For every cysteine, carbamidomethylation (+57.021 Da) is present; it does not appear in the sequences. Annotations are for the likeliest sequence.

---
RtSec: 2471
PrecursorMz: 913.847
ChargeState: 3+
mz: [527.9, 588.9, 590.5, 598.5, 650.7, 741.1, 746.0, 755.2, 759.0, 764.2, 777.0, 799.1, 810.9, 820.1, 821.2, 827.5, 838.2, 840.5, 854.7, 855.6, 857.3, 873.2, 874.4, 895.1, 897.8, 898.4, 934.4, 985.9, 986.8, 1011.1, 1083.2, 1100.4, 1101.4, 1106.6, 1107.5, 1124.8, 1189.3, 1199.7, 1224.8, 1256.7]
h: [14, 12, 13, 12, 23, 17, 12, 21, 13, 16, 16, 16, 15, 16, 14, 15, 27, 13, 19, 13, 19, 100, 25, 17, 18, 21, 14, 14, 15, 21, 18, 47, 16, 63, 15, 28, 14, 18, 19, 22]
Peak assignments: 873.2 = y8, 1100.4 = y10, 650.7 = y12(2+), 759.0 = y14(2+), 985.9 = y18(2+), 1106.6 = y20(2+), 1199.7 = y22(2+), 1256.7 = y23(2+), 838.2 = y23(3+), 898.4 = b8, 764.2 = b14(2+), 934.4 = b17(2+), 1189.3 = b22(2+), 874.4 = y8 iso1, 1101.4 = y10 iso1
Possible identities:
1. INNSVIKELIVTDSINIPADKVSEK | near certain
Chemical formula: C120H207N31O41
Share of listed intensity explained: 51%
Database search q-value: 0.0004
Protein's organism: Trichococcus patagoniensis
Neutral mass: 2738.519 Da

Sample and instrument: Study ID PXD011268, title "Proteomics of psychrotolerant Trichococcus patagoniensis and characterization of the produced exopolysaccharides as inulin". The sample was obtained from Trichococcus patagoniensis. Sample details: strain: DSM 18806T; material: cells; treatment: growth at 30 °C; extract: French press lysate, in-gel tryptic digest; fraction: gel slice c. The protein sample was treated with trypsin for digestion. Fragmentation was carried out by CID, with LTQ Orbitrap as the instrument. Fragment tolerance: 0.5 m/z.